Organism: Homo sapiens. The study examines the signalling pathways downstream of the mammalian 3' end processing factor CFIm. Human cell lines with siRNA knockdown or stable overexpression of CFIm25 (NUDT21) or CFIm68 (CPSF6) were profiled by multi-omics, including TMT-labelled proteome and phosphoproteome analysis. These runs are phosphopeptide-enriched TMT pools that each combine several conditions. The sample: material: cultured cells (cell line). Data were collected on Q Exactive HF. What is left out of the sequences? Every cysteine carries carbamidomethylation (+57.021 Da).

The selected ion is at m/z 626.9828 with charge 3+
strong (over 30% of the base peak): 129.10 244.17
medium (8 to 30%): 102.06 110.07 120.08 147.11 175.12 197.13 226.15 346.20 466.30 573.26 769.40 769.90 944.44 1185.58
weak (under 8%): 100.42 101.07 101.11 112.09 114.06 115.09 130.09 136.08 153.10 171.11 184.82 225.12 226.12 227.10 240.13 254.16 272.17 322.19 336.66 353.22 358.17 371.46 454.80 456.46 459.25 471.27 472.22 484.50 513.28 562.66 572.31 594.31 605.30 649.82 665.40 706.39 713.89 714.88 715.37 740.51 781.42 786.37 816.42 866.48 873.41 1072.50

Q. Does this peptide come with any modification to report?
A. Yes. Mods: acetylation on the N-terminus and phosphorylation on S1.

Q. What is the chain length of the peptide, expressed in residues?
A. 16 residues.

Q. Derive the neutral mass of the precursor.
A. It comes to 1877.927 Da, via (m/z − 1.00728) × 3.

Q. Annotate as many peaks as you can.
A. y1 (147.11), y2 (244.17), y6 (715.37), y7 (816.42), y13++ (714.88), y1-H2O (129.10), y1-NH3 (130.09), y2-H2O (226.15), y12-NH3++ (649.82), b2-H3PO4 (225.12), b3-H3PO4 (353.22), b4-H3PO4 (466.30), b6-H3PO4 (665.40), b8-H3PO4 (866.48), b14-H3PO4++ (769.40), internal KND (358.17), internal NKND (472.22), immonium Q (101.07), immonium K (101.11), b14-H3PO4++ M+1 (769.90)

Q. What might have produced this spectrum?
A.
1. [+42.0106]-S[+79.9663]LKLQASNVTNKNDPK, confident, 98%

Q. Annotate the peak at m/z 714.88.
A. m/z 714.88 represents y13++, namely the last 13 residues (LQASNVTNKNDPK), charge 2+.

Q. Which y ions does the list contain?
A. y1, y2, y6, y7 and y13.

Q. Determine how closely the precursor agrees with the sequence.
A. Computed m/z 626.9822, giving +0.9 ppm error.